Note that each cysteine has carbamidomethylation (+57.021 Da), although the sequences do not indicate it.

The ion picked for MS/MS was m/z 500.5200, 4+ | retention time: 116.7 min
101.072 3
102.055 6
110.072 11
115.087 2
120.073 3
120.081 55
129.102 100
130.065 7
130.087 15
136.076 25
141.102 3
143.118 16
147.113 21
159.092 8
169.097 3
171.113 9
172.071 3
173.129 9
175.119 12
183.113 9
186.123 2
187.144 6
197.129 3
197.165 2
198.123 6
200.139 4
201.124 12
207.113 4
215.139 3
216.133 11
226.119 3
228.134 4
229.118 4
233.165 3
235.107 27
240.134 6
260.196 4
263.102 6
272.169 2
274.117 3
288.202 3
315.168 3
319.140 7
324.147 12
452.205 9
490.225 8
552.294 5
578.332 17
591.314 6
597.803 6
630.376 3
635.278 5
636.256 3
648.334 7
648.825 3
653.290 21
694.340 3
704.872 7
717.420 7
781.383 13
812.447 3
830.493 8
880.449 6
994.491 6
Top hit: IDFSKLTSLNVKYNNDK
Posterior probability: 99%
Competing matches: none
Share of listed intensity explained: 54%
Bonds covered: 11 of 16
Residues the ladder does not order: I1-D2, F3-K5, S8-L9, N15-D16
Ions assigned: 129.102 [y1-H2O] | 120.081 [immonium F] | 136.076 [immonium Y] | 653.290 [y5] | 147.113 [y1] | 130.087 [y1-NH3] | 781.383 [y6] | 201.124 [a2] | 490.225 [y4] | 648.334 [y11++] | 704.872 [y12++] | 880.449 [y7] | 597.803 [y10++] | 591.314 [b5] | 994.491 [y8] | 635.278 [y5-H2O] | 229.118 [b2] | 636.256 [y5-NH3] | 812.447 [b14++] | 315.168 [SLN internal]

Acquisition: Species of origin: Homo sapiens. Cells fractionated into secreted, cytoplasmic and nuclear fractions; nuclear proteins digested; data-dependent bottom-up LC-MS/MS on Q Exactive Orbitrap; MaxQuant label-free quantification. Sample details: material: primary fibroblasts; treatment: untreated control; extract: nuclear protein fraction; method: LC-MS/MS Q Exactive, data-dependent, label-free. enzyme=trypsin. These are HCD spectra.